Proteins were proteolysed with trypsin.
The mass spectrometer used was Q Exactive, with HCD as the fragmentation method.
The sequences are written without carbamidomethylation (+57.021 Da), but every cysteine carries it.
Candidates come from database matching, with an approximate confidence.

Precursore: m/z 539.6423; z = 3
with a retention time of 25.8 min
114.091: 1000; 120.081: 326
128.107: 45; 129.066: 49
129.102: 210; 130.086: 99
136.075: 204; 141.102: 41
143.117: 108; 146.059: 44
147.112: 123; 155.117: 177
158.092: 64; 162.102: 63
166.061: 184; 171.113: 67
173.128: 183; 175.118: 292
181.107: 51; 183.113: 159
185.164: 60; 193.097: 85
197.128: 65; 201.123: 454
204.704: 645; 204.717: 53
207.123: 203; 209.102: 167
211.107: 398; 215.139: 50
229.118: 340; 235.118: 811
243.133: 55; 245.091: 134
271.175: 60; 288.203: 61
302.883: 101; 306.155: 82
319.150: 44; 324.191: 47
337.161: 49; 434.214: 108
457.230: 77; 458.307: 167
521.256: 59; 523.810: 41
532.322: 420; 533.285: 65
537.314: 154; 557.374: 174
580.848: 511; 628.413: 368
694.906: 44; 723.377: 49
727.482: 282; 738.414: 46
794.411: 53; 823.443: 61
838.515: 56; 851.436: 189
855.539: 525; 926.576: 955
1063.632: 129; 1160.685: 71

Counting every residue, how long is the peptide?
Residues: 15.

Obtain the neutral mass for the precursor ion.
With 1.00728 as the proton mass, (m/z − 1.00728) × 3 = 1615.905 Da.

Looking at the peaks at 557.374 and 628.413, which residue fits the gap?
Between the peaks lies a gap of 71.039, matching alanine (A), for which the residue mass is 71.037.

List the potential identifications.
[Acetyl]-VSLDPHAQVAVGILR - 0.90

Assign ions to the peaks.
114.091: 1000 a1; 120.081: 326 ?
128.107: 45 ?; 129.066: 49 ?
129.102: 210 ?; 130.086: 99 ?
136.075: 204 ?; 141.102: 41 ?
143.117: 108 internal VA-CO; 146.059: 44 ?
147.112: 123 ?; 155.117: 177 ?
158.092: 64 y1-NH3; 162.102: 63 ?
166.061: 184 ?; 171.113: 67 internal VA
173.128: 183 ?; 175.118: 292 y1
181.107: 51 internal HA-CO; 183.113: 159 ?
185.164: 60 ?; 193.097: 85 ?
197.128: 65 ?; 201.123: 454 a2
204.704: 645 ?; 204.717: 53 ?
207.123: 203 internal PH-CO; 209.102: 167 internal HA
211.107: 398 b2-H2O; 215.139: 50 ?
229.118: 340 b2; 235.118: 811 internal PH
243.133: 55 ?; 245.091: 134 ?
271.175: 60 y2-NH3; 288.203: 61 y2
302.883: 101 ?; 306.155: 82 internal PHA
319.150: 44 ?; 324.191: 47 b3-H2O
337.161: 49 internal HAQ; 434.214: 108 internal PHAQ
457.230: 77 b4; 458.307: 167 y4
521.256: 59 ?; 523.810: 41 y10-NH3++
532.322: 420 y10++; 533.285: 65 internal PHAQV
537.314: 154 ?; 557.374: 174 y5
580.848: 511 y11++; 628.413: 368 y6
694.906: 44 y13++; 723.377: 49 ?
727.482: 282 y7; 738.414: 46 y14++
794.411: 53 ?; 823.443: 61 ?
838.515: 56 y8-NH3; 851.436: 189 ?
855.539: 525 y8; 926.576: 955 y9
1063.632: 129 y10; 1160.685: 71 y11

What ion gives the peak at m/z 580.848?
m/z 580.848 = y11++; the last 11 residues (PHAQVAVGILR), charge 2+.